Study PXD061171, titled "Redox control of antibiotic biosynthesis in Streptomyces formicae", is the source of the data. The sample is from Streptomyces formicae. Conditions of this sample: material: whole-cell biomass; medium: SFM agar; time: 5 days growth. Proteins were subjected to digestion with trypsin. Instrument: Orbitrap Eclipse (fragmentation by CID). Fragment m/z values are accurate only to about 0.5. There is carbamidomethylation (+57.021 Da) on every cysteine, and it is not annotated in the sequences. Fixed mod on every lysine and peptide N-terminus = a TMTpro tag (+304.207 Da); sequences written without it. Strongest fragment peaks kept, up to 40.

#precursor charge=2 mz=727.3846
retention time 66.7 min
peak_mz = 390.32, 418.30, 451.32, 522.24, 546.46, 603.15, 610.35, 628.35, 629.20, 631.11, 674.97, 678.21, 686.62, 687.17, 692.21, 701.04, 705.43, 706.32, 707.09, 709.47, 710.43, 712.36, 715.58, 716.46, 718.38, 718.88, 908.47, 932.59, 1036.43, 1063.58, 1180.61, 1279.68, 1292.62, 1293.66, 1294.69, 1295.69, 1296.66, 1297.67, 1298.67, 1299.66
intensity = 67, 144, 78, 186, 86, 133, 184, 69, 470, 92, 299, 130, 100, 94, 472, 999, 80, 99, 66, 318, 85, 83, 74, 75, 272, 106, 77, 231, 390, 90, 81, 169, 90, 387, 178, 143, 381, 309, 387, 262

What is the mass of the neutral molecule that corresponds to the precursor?
Using (m/z − 1.00728) × 2, the mass is 1452.755 Da.

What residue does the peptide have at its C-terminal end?
Arginine [R].

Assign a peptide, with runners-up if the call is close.
* LGAGLSEMSER	high

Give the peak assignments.
ion	m/z
y10	1036.43
parent-H2O++	718.38
b7	932.59
y4	522.24
b10	1279.68
b1	418.30
b8	1063.58
b3	546.46
y8	908.47
b5	716.46
a1	390.32

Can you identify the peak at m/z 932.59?
The ion b7 accounts for m/z 932.59: the first 7 residues (LGAGLSE), charge 1+.